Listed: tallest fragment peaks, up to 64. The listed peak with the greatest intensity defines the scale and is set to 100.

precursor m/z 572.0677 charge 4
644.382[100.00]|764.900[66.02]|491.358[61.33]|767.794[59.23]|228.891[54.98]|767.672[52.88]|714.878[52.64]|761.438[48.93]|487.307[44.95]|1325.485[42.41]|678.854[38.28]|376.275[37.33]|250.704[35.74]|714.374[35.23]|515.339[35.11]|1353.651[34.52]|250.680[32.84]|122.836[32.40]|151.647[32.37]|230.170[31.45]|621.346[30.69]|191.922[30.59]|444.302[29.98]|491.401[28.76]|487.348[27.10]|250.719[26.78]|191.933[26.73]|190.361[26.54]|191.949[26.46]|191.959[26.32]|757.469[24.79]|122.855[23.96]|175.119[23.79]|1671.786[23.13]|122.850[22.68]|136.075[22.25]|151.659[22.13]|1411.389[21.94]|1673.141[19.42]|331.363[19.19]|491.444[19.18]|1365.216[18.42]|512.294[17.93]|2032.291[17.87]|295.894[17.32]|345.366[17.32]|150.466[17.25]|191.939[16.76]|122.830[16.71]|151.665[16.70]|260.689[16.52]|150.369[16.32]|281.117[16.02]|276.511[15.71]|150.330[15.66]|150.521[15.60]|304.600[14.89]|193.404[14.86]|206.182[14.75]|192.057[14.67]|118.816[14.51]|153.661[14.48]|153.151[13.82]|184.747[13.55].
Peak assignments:
m/z 175.119: y1
m/z 230.170: tag ion
m/z 444.302: b2
m/z 487.348: a3
m/z 512.294: y4
m/z 515.339: b3
m/z 621.346: y8^2
m/z 644.382: b4
m/z 678.854: y9^2
m/z 714.374: y10^2
m/z 714.878: y10^2 iso1
m/z 757.469: b5
m/z 764.900: y11^2
Peptide: [TMT6plex]-TLAELTADEK[TMT6plex]NEISHR
P(correct): 99%
Mods: a TMT 6/10/11-plex tag on the N-terminus and a TMT 6/10/11-plex tag on K10
Formula: C92[13C]8H167N25[15N]2O33
Calculated mass: 2284.2429 Da
Error: -0.5 ppm
Backbone bonds with an ion: 9 of 15
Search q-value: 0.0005

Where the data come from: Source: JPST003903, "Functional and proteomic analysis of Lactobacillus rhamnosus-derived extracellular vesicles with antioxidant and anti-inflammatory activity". The biological material was derived from Lacticaseibacillus rhamnosus. Vesicles lysed in 8 M urea, reduced with DTT, alkylated with iodoacetamide, trypsin digested, C18 desalted, TMT 6-plex labelled and pooled; nano-LC on PepMap C18 50 cm, 180 min gradient, Orbitrap Exploris 480. The sample: strain: BS-Pro-8 (KCTC 15876BP); material: bacterial vesicles (extracellular vesicles and cell-derived vesicles, pooled); method: TMT 6-plex, nano-LC C18, Orbitrap Exploris 480; tmt channels: extracellular vesicles and cell-derived vesicles. Digestion protease: trypsin. Fragmentation by HCD.